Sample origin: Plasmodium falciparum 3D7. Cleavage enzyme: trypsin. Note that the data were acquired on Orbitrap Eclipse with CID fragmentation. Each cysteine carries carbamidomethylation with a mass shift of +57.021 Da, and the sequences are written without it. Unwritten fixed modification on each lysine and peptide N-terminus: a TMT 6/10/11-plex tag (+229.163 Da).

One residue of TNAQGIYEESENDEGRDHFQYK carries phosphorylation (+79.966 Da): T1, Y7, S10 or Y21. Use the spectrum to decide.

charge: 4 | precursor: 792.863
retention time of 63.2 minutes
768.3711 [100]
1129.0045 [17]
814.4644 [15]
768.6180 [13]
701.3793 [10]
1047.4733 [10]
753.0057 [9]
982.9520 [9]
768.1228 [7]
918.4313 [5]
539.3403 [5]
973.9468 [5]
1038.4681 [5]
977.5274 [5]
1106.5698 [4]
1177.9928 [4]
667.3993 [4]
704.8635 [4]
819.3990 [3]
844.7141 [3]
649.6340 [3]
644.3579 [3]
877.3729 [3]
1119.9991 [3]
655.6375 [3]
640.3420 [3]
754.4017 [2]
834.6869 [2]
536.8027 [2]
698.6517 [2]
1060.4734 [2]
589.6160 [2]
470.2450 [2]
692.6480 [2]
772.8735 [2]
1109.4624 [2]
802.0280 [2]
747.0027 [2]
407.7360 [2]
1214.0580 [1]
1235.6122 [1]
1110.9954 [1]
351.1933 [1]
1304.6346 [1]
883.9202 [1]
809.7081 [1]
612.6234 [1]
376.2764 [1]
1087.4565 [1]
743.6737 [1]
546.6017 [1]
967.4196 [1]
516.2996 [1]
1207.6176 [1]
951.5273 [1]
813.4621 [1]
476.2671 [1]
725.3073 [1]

Placement on S10 fits b7 at 977.5274, b8 at 1106.5698 and b9 at 1235.6122; placement on Y7 does not. The ion evidence from b5 at 701.3793, b7 at 977.5274 and b8 at 1106.5698 matches a modified S10 and not a modification on T1. y2 at 539.3403, y3 at 667.3993 and y9++ at 704.8635 will fit S10 but will not fit Y21. S10 is the modified position, so the peptide reads TNAQGIYEES[+79.9663]ENDEGRDHFQYK.

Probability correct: 99%
Matched peaks: 376.2764 = y1 | 407.7360 = y4++ | 470.2450 = y9+++ | 476.2671 = y5++ | 516.2996 = b3 | 539.3403 = y2 | 546.6017 = y11+++ | 589.6160 = y12+++ | 640.3420 = y8++ | 644.3579 = b4 | 667.3993 = y3 | 701.3793 = b5 | 704.8635 = y9++ | 768.3711 = p-H3PO4++++ | 768.6180 = p-H3PO4++++ iso1 | 814.4644 = b6 | 819.3990 = y11++ | 834.6869 = b19+++ | 877.3729 = b20+++ | 883.9202 = y12++ | 918.4313 = y13-H3PO4++ | 951.5273 = y5 | 967.4196 = y13++ | 977.5274 = b7 | 982.9520 = y14-H3PO4++ | 1047.4733 = y15-H3PO4++ | 1060.4734 = b17-H3PO4++ | 1087.4565 = y15-H2O++ | 1106.5698 = b8 | 1109.4624 = b17++ | 1129.0045 = b18-H3PO4++ | 1177.9928 = b18++ | 1207.6176 = a9 | 1214.0580 = y18-H3PO4++ | 1235.6122 = b9 | 1304.6346 = b10-H3PO4